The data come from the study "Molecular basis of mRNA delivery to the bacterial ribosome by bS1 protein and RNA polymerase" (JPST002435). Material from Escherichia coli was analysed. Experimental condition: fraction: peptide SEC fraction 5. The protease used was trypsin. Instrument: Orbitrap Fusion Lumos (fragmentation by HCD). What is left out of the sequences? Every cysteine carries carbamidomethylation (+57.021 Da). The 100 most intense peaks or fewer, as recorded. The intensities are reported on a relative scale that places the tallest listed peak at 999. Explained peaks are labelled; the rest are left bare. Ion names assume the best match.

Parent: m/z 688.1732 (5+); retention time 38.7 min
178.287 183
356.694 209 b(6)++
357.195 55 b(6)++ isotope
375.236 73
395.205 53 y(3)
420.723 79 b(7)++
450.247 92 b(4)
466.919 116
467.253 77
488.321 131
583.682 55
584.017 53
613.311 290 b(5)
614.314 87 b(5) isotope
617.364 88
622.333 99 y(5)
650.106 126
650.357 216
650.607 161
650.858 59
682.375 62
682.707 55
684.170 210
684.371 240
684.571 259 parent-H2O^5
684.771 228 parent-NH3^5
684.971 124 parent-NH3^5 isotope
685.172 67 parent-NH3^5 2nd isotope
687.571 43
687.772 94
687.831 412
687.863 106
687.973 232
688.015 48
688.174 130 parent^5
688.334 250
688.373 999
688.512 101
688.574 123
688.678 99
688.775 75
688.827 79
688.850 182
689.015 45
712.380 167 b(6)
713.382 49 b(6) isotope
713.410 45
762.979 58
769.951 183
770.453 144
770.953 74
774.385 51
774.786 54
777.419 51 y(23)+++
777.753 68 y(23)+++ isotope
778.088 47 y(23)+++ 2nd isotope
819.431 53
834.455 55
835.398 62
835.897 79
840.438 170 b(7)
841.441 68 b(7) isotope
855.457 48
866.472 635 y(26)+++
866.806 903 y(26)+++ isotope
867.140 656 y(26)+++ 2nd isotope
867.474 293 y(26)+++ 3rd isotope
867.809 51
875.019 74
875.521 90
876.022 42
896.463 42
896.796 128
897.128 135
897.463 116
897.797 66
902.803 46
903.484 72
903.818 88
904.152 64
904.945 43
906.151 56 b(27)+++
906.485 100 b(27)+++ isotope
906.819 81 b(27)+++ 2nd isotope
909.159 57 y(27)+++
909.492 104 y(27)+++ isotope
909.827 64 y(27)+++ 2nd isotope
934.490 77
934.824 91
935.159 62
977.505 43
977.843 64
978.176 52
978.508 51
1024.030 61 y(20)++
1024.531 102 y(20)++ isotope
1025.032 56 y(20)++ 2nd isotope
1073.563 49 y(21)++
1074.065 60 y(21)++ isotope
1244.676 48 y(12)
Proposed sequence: HALQYVQPGLALVGDAAHTIHPLAGQGVNLGYR
Assignment confidence: near certain
Mods: none | Elemental formula: C155H242N46O43 | Theoretical neutral mass: 3435.8164 Da | Precursor mass error: +3.8 ppm | Share of listed intensity explained: 44% | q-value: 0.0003 | From protein: 3-demethoxyubiquinol 3-hydroxylase (ubiF, P75728) | Protein's organism: Escherichia coli | Neutral mass: 3435.830 Da | Stretches of unproven order: H1-Q4, P8-L10, A11-L12, G14-H21, P22-G27, N29-L30, G31-R33